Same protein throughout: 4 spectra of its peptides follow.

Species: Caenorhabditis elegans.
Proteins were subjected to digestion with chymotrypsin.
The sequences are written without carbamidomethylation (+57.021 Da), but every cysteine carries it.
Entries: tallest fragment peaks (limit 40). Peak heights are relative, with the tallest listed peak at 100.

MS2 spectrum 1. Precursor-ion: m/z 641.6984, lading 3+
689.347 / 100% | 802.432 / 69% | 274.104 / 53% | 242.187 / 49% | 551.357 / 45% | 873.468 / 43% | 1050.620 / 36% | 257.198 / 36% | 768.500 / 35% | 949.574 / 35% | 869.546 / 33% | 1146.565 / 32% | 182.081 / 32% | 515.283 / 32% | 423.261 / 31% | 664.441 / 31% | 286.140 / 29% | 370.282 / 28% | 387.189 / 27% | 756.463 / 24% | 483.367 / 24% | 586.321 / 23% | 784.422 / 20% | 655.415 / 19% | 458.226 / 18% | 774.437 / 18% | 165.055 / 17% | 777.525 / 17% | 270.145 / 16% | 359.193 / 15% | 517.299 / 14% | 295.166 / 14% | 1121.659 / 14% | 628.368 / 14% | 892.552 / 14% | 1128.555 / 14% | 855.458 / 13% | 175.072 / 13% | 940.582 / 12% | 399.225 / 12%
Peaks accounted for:
b2 175.072
y1 182.081
int(LK) 242.187
int(KK) 257.198
b3-H2O 270.145
int(TGD) 274.104
int(GDL) 286.140
y2 295.166
int(IKK) 370.282
int(TGDL) 387.189
b4-NH3 399.225
y3 423.261
int(IIKK) 483.367
b5 517.299
y4 551.357
y5 664.441
b7 689.347
a8 774.437
y6 777.525
b8-H2O 784.422
b8 802.432
b9-H2O 855.458
b9 873.468
y7 892.552
y8 949.574
y9 1050.620
y10 1121.659
b12-H2O 1128.555
b12 1146.565
Best candidate: SSLKTGDLATGDIIKKIY (0.99)

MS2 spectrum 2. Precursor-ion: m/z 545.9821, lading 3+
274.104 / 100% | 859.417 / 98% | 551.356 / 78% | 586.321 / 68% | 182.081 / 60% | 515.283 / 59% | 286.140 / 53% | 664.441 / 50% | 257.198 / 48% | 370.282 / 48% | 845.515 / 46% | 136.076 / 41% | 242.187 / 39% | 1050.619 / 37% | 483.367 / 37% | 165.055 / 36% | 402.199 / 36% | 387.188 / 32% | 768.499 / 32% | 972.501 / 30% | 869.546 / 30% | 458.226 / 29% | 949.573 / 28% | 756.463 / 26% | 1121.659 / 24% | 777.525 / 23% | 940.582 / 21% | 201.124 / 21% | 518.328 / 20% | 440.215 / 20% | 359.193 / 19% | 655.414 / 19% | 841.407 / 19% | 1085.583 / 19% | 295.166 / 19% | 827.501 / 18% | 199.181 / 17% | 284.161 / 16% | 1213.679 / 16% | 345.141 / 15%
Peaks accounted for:
Y immonium 136.076
y1 182.081
int(IK) 242.187
int(KK) 257.198
int(TGD) 274.104
int(GDL) 286.140
y2 295.166
int(ATGD) 345.141
int(IKK) 370.282
int(TGDL) 387.188
b4 402.199
int(IIKK) 483.367
b5 515.283
y4 551.356
b6 586.321
y5 664.441
y6 777.525
b9-H2O 841.407
b9 859.417
y8 949.573
b10 972.501
y9 1050.619
b11 1085.583
y10 1121.659
b12 1213.679
Best candidate: KTGDLATGDIIKKIY (0.99)

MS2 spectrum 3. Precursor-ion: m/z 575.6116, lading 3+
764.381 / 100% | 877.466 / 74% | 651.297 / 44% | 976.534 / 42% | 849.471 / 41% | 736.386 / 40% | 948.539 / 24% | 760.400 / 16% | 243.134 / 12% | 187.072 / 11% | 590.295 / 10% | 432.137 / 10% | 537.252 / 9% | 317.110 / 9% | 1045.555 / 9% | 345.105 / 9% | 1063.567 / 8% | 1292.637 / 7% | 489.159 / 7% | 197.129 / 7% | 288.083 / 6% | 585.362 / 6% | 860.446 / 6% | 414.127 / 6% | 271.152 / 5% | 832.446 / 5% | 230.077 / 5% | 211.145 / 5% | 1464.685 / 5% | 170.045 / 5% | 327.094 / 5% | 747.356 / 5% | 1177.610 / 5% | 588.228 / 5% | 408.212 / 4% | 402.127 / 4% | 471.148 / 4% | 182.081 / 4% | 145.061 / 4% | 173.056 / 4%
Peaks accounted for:
int(SG) 145.061
int(GD) 173.056
int(GE) 187.072
int(GGD) 230.077
y2-H2O 243.134
b2 271.152
int(GDD) 288.083
int(SGGD) 317.110
int(GGDD) 345.105
b3 408.212
b4 537.252
b5 651.297
a6 736.386
b6-NH3 747.356
b6 764.381
a7 849.471
b7-NH3 860.446
b7 877.466
a8 948.539
b8 976.534
b9-H2O 1045.555
b9 1063.567
b11 1177.610
b12 1292.637
b14 1464.685
Best candidate: NRHENLIVSGGDDGEL (0.99)

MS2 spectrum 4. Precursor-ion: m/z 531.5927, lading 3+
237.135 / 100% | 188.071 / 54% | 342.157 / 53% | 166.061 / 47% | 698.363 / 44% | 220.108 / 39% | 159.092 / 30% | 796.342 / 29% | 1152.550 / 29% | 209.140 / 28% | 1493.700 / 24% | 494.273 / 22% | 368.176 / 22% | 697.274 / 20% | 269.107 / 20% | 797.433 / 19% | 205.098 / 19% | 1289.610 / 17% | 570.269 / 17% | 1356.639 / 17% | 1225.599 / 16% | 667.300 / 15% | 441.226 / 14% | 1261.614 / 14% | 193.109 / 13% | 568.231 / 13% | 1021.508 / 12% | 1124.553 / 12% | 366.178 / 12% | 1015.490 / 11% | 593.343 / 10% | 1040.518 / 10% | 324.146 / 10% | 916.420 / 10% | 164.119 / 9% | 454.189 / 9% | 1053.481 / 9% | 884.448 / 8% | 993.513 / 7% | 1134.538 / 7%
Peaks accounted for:
W immonium 159.092
y1 205.098
a2 209.140
b2 237.135
int(HM) 269.107
y2-H2O 324.146
y2 342.157
int(EVH) 366.178
b3 368.176
y3 441.226
int(HMGQ) 454.189
int(KEVH) 494.273
y4 570.269
b6 667.300
y5 698.363
b7 796.342
y6 797.433
y8 1040.518
a10 1124.553
b10-H2O 1134.538
b10 1152.550
y10 1225.599
y11 1356.639
y12 1493.700
Best candidate: VHMGQNEVKEVHW (0.99)

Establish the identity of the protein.
Glutamate-rich WD repeat-containing protein 1 (grwd-1, Q9N393).

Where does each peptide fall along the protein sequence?
SSLKTGDLATGDIIKKIY (237-254), KTGDLATGDIIKKIY (240-254), NRHENLIVSGGDDGEL (331-346), VHMGQNEVKEVHW (417-429).

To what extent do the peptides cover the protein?
Coverage by residue: 47 of 453 (10%).